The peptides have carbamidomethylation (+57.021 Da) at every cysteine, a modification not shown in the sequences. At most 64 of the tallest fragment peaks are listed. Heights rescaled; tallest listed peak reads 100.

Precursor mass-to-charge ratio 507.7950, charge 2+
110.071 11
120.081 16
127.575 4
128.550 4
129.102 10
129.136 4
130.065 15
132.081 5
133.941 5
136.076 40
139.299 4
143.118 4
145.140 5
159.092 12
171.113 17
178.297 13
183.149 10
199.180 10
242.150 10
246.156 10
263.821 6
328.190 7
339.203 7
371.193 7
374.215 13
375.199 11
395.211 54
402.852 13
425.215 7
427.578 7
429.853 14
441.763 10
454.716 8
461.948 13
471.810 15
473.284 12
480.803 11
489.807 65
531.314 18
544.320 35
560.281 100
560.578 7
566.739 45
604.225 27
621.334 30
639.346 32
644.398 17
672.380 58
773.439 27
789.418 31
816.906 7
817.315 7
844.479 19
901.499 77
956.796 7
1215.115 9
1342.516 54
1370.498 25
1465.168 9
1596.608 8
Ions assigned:
ion	m/z
y5	531.314
y6 +L	644.398
y7 +E	773.439
y8 +A	844.479
y9 +G	901.499
b2 +LG	171.113
b3 +A	242.150
b4 +E	371.193
y1-H2O	129.102
a2	143.118
Peptide matches: {"LGAELVDLGK": 0.99}
Mods: none
Chemical formula: C45H79N11O15
Theoretical neutral mass: 1013.5757 Da
Error: -0.3 ppm
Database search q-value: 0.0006

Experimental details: Proteins were cut into peptides with trypsin. Run on Orbitrap Fusion Lumos. The peak lists were processed by MaxQuant, which moves fragments of known charge to their 1+ m/z.